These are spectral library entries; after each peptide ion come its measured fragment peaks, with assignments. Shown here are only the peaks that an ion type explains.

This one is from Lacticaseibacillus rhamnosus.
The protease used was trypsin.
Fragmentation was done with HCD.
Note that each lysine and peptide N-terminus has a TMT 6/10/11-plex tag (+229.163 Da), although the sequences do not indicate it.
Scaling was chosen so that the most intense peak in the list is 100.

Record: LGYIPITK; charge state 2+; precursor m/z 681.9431
230.170 Th / 55.9 (intact tag)
315.259 Th / 10.8 (a_1)
343.254 Th / 23.5 (b_1)
376.275 Th / 17.3 (y_1)
400.276 Th / 16.6 (b_2)
477.323 Th / 22.2 (y_2)
535.345 Th / 14.2 (a_3)
563.340 Th / 53.9 (b_3)
648.428 Th / 12.9 (a_4)
676.423 Th / 43.5 (b_4)
687.461 Th / 100.0 (y_4)
800.544 Th / 7.2 (y_5)
886.559 Th / 6.7 (b_6)
963.607 Th / 4.5 (y_6)
1020.630 Th / 12.5 (y_7)
Match confidence: high, 99%

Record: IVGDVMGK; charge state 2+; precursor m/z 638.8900
230.170 Th / 73.0 (intact tag)
315.259 Th / 58.7 (a_1)
343.254 Th / 72.9 (b_1)
433.298 Th / 28.0 (y_2)
442.322 Th / 32.1 (b_2)
564.337 Th / 27.6 (y_3)
614.372 Th / 74.2 (b_4)
663.407 Th / 57.3 (y_4)
713.439 Th / 17.5 (b_5)
761.404 Th / 35.7 (y_5-NH3)
778.433 Th / 13.4 (y_5)
835.453 Th / 45.2 (y_6)
934.520 Th / 100.0 (y_7)
Match confidence: high, 99%

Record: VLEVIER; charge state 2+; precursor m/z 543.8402
158.093 Th / 8.1 (y_1-NH3)
175.119 Th / 100.0 (y_1)
230.170 Th / 39.9 (intact tag)
287.133 Th / 11.1 (y_2-NH3)
301.243 Th / 18.1 (a_1)
329.239 Th / 20.3 (b_1)
342.202 Th / 9.0 (internal LEV)
442.324 Th / 10.7 (b_2)
516.314 Th / 8.4 (y_4)
534.834 Th / 8.7 (parent-H2O++)
571.365 Th / 33.3 (b_3)
670.435 Th / 45.8 (b_4)
758.442 Th / 18.9 (y_6)
783.518 Th / 31.2 (b_5)
912.554 Th / 23.2 (b_6)
Match confidence: fairly high, 95%